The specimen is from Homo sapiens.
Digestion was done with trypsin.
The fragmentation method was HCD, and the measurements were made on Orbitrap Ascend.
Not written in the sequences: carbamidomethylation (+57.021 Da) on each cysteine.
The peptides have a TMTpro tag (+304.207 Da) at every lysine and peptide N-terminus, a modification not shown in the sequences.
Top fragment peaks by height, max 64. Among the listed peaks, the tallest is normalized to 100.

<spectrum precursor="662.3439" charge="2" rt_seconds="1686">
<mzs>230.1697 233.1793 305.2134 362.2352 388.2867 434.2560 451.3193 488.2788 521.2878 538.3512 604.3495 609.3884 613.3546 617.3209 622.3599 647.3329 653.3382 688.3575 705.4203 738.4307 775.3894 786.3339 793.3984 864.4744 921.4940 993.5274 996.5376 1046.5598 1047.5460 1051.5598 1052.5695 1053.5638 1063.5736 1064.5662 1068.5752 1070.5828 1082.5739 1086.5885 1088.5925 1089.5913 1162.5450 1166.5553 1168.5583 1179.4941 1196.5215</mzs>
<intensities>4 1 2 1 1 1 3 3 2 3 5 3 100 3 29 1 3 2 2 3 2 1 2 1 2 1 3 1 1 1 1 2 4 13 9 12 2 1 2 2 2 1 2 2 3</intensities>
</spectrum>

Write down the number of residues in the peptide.
It contains 7 residues.

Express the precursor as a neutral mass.
The neutral mass is 1322.673 Da, from (m/z − 1.00728) × 2.

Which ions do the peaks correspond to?
* 613.3546 = parent-98^2
* 609.3884 = y3
* 451.3193 = y1
* 538.3512 = y2
* 488.2788 = b3-98
* 653.3382 = parent-18^2
* 617.3209 = b4-98
* 738.4307 = y4
* 305.2134 = whole tag
* 688.3575 = b5-98
* 775.3894 = b6-98
* 864.4744 = y6-98
* 362.2352 = b1
* 786.3339 = b5

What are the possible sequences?
GGS[+79.9663]EASK
P(correct): 0.99

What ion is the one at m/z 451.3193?
The signal at m/z 451.3193 corresponds to y1, namely the last residue (K), charge 1+.

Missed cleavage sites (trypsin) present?
Missed cleavages: none.

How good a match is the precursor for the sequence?
Computed m/z 662.3437, giving +0.3 ppm error.

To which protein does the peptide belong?
Cyclin-dependent kinase 13 (CDK13, Q14004), residues 224 to 230.